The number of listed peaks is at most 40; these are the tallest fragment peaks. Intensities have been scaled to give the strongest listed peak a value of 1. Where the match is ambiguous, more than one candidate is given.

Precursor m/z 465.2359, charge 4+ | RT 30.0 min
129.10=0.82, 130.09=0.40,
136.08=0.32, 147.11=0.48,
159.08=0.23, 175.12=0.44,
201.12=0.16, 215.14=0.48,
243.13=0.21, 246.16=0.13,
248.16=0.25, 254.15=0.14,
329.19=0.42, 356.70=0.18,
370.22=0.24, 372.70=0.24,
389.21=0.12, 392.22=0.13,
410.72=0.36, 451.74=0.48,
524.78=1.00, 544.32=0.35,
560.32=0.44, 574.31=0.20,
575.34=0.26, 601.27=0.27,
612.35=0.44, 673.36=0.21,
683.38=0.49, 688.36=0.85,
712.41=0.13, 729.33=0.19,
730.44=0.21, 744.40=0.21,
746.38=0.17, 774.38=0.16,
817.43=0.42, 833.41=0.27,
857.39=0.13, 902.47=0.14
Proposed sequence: ERWEQQVSAAESKPGR - 0.99
Formula: C78H124N26O27 | Cleavages seen: 9 of 15 | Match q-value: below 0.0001 | Precursor neutral mass: 1856.914 Da | Order not shown by the fragments: E1-E4, S8-A9, S12-K13, P14-G15
Identified fragments:
ion	m/z
y_9++	451.74
y_1	175.12
y_3	329.19
y_5	544.32
b_4	601.27
y_7++	372.70
y_7	744.40
y_6	673.36
b_5	729.33
y_9	902.47
b_6	857.39
Probably co-isolated: RAAALEAHLDVTK [z=3] - y_1 147.11, y_2 248.16, b_4 370.22, y_5 575.34, b_6 612.35, b_7 683.38

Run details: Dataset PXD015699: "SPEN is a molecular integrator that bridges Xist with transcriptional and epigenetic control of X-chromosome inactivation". The sample was obtained from Mus musculus. Recorded for this sample: material: nuclear extract; extract: GFP-trap immunoprecipitate. The proteins had been digested by trypsin. Note that the data were acquired on Q Exactive HF-X with HCD fragmentation.